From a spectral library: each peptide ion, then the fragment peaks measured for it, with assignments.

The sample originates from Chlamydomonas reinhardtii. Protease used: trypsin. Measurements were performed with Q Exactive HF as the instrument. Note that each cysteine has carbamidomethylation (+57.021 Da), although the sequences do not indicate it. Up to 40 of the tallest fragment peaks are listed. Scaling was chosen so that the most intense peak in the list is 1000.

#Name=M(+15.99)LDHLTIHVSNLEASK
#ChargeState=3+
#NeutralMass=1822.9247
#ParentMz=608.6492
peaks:
110.072	191 [H immonium]
129.102	152 [y1-H2O]
178.053	186
210.025	1000
211.009	127
239.094	216
266.186	139
279.120	171
293.135	203
295.151	138
299.061	174
305.181	133 [y3]
307.150	116
309.168	174
323.145	270
337.161	304
339.178	288
351.179	256
353.194	159
355.070	696
373.081	167
489.248	138 [b8²⁺]
492.757	122 [y9²⁺]
562.297	148 [b5-CH4SO]
590.321	444
626.298	114 [b5]
630.315	166 [b11-H2O²⁺]
639.316	203 [b11²⁺]
661.347	111 [y6]
663.341	142 [b6-CH4SO]
693.309	128
709.329	226 [b6-H2O]
727.341	142 [b6]
733.400	394
748.384	988 [y7]
776.416	157
822.426	638 [b7-H2O]
830.460	528
840.423	490 [b7]
847.446	714 [y8]
P(correct): 99%

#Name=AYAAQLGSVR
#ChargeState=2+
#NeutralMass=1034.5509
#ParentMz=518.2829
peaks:
120.081	160
129.102	85
136.076	101 [Y immonium]
175.119	188 [y1]
178.053	94
204.134	88
207.113	155 [a2]
210.025	266
235.107	96 [b2]
258.144	71 [internal LGS]
276.156	74
299.062	434
315.166	95
333.178	88
344.977	100
386.702	93
404.214	150
418.240	90 [y4]
475.252	296
489.273	97
501.120	220
508.245	88
531.324	102 [y5]
588.337	290
604.305	115
611.298	144
616.375	129
659.381	108 [y6]
675.344	384 [b7]
730.418	286 [y7]
746.382	438
772.399	91
801.459	1000 [y8]
811.382	195
819.385	176
829.430	82
847.426	184
888.492	383
934.463	327
1011.454	935
P(correct): 99%

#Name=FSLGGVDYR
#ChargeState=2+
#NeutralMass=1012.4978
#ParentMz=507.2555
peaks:
120.081	190 [F immonium]
123.081	79
128.107	60
129.103	94
136.076	95 [Y immonium]
175.119	151 [y1]
178.053	107
207.113	86 [a2]
210.025	405
233.129	60
279.072	116
285.145	91
297.179	95
321.127	64
335.996	87
338.183	524 [y2]
419.994	391
420.989	151
463.255	65
487.892	92
489.302	234
489.877	1000
491.255	63
524.877	385
542.885	120
588.384	191
598.389	273
602.841	65
609.299	144 [y5]
612.381	74
618.322	500
651.368	280
666.320	767 [y6]
703.405	245
722.346	97
731.404	547
779.404	383 [y7]
860.449	170
866.442	189 [y8]
915.551	146
P(correct): 99%